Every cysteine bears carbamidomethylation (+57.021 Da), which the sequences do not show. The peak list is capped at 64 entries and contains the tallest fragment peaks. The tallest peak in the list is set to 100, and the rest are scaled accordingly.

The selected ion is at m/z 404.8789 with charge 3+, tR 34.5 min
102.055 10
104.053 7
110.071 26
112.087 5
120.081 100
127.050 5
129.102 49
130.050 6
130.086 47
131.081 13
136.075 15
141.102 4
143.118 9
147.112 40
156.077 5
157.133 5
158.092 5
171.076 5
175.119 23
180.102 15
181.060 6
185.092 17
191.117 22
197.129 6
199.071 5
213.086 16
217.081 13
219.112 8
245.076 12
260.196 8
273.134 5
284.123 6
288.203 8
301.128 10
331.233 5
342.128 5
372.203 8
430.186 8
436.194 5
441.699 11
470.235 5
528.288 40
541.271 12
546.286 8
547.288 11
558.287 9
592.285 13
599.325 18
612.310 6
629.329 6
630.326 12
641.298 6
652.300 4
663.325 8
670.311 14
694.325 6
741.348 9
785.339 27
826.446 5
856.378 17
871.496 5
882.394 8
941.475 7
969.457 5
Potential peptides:
1. PDEATRPDALK | very high
Formula: C51H85N15O19
Mass error: +0.2 ppm
Intensity explained: 32%
Bond coverage: 7 of 10
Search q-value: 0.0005
Peak annotations: {"129.102": "y1-H2O", "130.086": "y1-NH3", "147.112": "y1", "185.092": "a2", "213.086": "b2", "670.311": "b6", "441.699": "b8(2+)", "102.055": "imm. E", "558.287": "y10(2+)", "260.196": "y2", "882.394": "b8", "284.123": "int. PDA", "331.233": "y3", "871.496": "y8", "342.128": "b3", "112.087": "imm. R-NH3", "470.235": "int. TRPD", "652.300": "b6-H2O"}

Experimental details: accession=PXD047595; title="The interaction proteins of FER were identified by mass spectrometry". Sampled organism(s): Arabidopsis thaliana. Conditions of this sample: genotype: FER-GFP transgenic; treatment: FER-GFP pull-down. The protein sample was treated with trypsin for digestion. Fragmentation: HCD; instrument: Q Exactive Plus.